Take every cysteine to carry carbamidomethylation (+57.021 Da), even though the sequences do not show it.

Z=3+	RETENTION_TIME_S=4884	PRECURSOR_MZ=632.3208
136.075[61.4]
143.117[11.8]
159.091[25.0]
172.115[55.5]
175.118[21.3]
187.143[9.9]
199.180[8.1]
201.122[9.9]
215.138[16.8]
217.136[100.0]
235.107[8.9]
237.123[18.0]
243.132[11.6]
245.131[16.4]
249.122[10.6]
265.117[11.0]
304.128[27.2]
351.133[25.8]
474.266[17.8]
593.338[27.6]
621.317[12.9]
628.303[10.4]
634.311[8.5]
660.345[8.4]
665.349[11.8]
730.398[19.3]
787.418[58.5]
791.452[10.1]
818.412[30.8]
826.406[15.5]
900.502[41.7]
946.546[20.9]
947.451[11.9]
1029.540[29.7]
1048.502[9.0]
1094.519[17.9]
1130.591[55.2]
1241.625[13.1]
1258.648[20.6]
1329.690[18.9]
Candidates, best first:
1) MIGTYAQTELGHGTFIR: 0.99
PTMs: none
Formula: C84H131N23O25S
Monoisotopic mass: 1893.9407 Da
Precursor mass error: -0.1 ppm
Backbone bonds with an ion: 10 of 16
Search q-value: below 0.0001
Order not fixed by the main ion series: M1-I2, G3-Y5, G13-I16
Annotated peaks: 175.118 [y_1]; 593.338 [y_5]; 730.398 [y_6]; 787.418 [y_7]; 900.502 [y_8]; 1029.540 [y_9]; 1130.591 [y_10]; 1258.648 [y_11]; 1329.690 [y_12]; 665.349 [y_12++]; 245.131 [b_2]; 1241.625 [y_11-NH3]; 621.317 [y_11-NH3++]; 217.136 [a_2]; 215.138 [internal EL-CO]; 235.107 [internal YA]; 237.123 [internal TY-CO]; 243.132 [internal EL]; 249.122 [internal TF]; 265.117 [internal TY]; 136.075 [Y immonium]

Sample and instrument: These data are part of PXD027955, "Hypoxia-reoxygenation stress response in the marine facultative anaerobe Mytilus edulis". The sample derives from Mytilus edulis. Conditions of this sample: material: digestive gland mitochondria; extract: phosphoprotein enrichment; treatment: normoxic control. Enzymatic digestion was performed using trypsin. The instrument in this experiment was Q Exactive.